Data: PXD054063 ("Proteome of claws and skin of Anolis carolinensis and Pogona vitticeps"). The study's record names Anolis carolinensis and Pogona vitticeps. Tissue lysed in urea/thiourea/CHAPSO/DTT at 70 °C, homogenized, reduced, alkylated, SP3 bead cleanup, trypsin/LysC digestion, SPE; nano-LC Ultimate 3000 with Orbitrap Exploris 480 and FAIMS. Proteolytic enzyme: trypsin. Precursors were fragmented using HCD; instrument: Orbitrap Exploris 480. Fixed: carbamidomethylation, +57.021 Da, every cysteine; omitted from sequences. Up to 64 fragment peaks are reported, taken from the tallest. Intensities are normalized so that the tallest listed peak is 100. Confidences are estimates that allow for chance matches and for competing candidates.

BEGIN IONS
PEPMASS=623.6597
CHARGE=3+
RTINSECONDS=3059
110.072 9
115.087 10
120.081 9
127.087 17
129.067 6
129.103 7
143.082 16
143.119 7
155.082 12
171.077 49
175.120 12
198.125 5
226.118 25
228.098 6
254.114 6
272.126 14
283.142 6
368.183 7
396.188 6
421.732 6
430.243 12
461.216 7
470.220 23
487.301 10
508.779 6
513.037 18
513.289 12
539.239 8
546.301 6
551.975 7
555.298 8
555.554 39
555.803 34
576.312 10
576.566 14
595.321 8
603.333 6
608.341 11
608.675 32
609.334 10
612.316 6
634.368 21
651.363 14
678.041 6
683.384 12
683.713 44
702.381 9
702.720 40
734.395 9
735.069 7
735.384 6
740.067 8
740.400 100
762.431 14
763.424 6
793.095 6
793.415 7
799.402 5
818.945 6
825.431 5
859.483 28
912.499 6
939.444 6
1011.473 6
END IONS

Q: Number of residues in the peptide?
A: The peptide is 16 residues long.

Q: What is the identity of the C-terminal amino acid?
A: Arginine, symbol R.

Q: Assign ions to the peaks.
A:
imm(H): 110.072
imm(F): 120.081
y1: 175.120
b6-H2O 2+: 368.183
y7-NH3 2+: 421.732
y7 2+: 430.243
b8-H2O 2+: 461.216
b8 2+: 470.220
y4: 487.301
b4: 539.239
y5: 634.368
y13 2+: 734.395
y6: 762.431
y7: 859.483
b8: 939.444

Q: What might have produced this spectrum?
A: HTYHLTADAPQFIQAR - 90%

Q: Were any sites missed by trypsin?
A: None present.

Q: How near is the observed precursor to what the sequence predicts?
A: By calculation the m/z is 623.6516, which means an error of +13.0 ppm.

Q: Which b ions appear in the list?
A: b4 and b8.